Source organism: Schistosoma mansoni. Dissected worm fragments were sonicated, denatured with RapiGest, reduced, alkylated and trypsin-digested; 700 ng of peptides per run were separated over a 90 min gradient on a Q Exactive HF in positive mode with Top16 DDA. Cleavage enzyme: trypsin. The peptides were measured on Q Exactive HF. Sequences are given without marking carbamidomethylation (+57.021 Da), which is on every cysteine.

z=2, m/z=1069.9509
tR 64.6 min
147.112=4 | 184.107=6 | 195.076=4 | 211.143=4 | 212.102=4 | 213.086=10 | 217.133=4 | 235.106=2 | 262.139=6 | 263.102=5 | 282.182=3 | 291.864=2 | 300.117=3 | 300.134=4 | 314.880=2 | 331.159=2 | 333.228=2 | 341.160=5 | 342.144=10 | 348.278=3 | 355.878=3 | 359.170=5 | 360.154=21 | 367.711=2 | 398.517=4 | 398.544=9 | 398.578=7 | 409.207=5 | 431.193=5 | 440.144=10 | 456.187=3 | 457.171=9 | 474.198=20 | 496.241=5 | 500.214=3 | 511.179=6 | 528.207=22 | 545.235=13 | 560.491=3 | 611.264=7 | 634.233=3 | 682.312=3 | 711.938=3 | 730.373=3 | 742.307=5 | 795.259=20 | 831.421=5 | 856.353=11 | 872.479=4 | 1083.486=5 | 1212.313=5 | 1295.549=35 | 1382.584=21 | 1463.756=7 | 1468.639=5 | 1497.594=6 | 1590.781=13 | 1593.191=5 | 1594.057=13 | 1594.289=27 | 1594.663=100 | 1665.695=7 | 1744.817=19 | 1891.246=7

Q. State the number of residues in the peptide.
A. It has 19 residues.

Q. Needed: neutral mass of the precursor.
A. 2137.887 Da, obtained as 2 × (m/z − 1.00728).

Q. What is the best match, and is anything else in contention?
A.
  NPFDAPDSPDNLNMDSFDK, 0.99

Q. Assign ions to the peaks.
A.
ion	m/z
y1	147.11
a2	184.11
b2-NH3	195.08
b2	212.10
PD internal	213.09
SF internal	235.11
y2	262.14
FD internal	263.10
PDS internal	300.12
b3-H2O	341.16
b3-NH3	342.14
b3	359.17
PFD internal	360.15
y3	409.21
PFDA internal	431.19
b4-H2O	456.19
b4-NH3	457.17
b4	474.20
y4	496.24
b5-NH3	528.21
b5	545.24
y5	611.26
y6	742.31
y7	856.35
y9	1083.49
y11	1295.55
y12	1382.58
y13	1497.59
y14	1594.66
y15	1665.70